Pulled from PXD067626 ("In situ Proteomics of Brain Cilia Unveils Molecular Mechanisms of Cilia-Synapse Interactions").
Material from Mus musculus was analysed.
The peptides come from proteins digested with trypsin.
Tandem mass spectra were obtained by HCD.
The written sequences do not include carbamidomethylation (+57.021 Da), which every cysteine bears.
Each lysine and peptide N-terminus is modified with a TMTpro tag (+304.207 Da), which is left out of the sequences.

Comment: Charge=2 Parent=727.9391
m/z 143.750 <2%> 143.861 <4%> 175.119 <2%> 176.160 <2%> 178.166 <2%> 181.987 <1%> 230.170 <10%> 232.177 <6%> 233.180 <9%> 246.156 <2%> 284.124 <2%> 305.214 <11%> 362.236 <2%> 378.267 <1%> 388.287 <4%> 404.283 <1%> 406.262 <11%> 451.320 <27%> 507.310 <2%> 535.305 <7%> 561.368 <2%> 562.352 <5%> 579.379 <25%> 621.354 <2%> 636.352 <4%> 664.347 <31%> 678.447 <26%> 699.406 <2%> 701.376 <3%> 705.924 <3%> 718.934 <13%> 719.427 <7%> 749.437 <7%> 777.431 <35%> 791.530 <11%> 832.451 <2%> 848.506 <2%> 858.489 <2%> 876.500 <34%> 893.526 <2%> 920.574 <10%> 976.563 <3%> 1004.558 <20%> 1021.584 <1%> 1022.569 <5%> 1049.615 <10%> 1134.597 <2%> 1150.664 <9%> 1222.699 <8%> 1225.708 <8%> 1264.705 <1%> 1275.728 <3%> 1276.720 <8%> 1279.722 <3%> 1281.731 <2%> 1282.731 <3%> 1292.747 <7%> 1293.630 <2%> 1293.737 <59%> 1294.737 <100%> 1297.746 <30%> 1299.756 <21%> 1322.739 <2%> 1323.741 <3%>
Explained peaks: [(451.320, "y1"), (579.379, "y2"), (678.447, "y3"), (791.530, "y4"), (920.574, "y5"), (1049.615, "y6"), (406.262, "b1"), (535.305, "b2"), (664.347, "b3"), (777.431, "b4"), (876.500, "b5"), (1004.558, "b6"), (561.368, "y2-H2O"), (562.352, "y2-NH3"), (858.489, "b5-H2O"), (378.267, "a1"), (507.310, "a2"), (636.352, "a3"), (749.437, "a4"), (848.506, "a5"), (976.563, "a6"), (718.934, "p-H2O^2+"), (719.427, "p-NH3^2+"), (305.214, "tag ion")]
Possible peptides:
1) TEEIVQK (0.99)
PTMs: only the fixed ones
Calculated monoisotopic mass: 1453.8637 Da
Precursor error: -0.1 ppm
Intensity explained: 47%
Backbone bonds with an ion: 6 of 6
Observed mass: 1453.864 Da